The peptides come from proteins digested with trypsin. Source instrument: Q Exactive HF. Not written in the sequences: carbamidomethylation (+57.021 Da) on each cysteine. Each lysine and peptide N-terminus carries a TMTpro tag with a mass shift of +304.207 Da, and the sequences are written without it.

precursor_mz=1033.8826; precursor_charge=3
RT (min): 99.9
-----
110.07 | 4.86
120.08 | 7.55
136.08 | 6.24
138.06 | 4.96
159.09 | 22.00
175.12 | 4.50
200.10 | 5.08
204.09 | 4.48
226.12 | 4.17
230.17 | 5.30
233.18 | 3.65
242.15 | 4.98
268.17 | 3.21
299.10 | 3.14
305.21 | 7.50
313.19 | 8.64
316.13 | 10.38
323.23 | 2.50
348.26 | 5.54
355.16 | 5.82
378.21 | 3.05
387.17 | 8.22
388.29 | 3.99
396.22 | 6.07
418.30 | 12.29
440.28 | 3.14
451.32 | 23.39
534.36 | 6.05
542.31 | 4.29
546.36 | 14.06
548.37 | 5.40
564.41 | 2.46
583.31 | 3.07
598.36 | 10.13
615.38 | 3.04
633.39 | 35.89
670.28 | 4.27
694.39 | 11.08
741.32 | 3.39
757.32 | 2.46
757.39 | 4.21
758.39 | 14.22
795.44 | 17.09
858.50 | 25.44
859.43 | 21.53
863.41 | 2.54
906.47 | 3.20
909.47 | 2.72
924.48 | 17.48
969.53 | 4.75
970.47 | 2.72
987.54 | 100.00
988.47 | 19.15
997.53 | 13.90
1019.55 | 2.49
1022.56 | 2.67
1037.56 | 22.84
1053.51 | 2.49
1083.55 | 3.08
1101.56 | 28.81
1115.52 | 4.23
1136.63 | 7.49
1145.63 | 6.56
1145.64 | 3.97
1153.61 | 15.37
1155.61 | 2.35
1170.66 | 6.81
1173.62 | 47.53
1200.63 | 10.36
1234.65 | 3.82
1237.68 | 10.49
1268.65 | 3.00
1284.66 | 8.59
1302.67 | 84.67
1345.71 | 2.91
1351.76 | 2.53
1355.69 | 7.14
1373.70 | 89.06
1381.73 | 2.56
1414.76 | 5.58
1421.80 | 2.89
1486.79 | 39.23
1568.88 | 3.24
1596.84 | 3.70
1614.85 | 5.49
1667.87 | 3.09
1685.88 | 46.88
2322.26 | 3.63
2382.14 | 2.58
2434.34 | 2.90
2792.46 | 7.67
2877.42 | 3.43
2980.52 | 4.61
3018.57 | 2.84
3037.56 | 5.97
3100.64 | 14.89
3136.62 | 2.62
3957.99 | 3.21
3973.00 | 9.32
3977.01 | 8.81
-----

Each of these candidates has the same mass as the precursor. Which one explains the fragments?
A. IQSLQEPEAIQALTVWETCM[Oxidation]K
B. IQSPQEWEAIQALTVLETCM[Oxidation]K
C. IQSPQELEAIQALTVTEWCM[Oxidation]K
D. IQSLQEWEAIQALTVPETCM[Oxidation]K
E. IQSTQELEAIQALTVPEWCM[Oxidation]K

IQSPQEWEAIQALTVLETCM[Oxidation]K, labeled B.

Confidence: 99%
Fragment annotation: immonium W (159.09), int QA (200.10), int PQ (226.12), int IQ (242.15), whole tag (305.21), int AIQ (313.19), int EW (316.13), int PQE (355.16), int WEA (387.17), b1 (418.30), y1 (451.32), y2-CH4SO (534.36), b2 (546.36), y2 (598.36), b3-H2O (615.38), b3 (633.39), int PQEWE (670.28), y3-CH4SO (694.39), int PQEWEA (741.32), y3 (758.39), y4-CH4SO (795.44), b5 (858.50), y4 (859.43), y5-CH4SO (924.48), b6-H2O (969.53), y5-H2O (970.47), b6 (987.54), y5 (988.47), y6-CH4SO (1037.56), y6-H2O (1083.55), y6 (1101.56), y7-CH4SO (1136.63), a7 (1145.63), b7-H2O (1155.61), b7 (1173.62), y7 (1200.63), y8-CH4SO (1237.68), y19-H2O(2+) (1268.65), b8-H2O (1284.66), b8 (1302.67), a9 (1345.71), b9-H2O (1355.69), b9 (1373.70), y9 (1414.76), y10-CH4SO (1421.80), b10 (1486.79), b11-H2O (1596.84), b11 (1614.85), b12-H2O (1667.87), b12 (1685.88)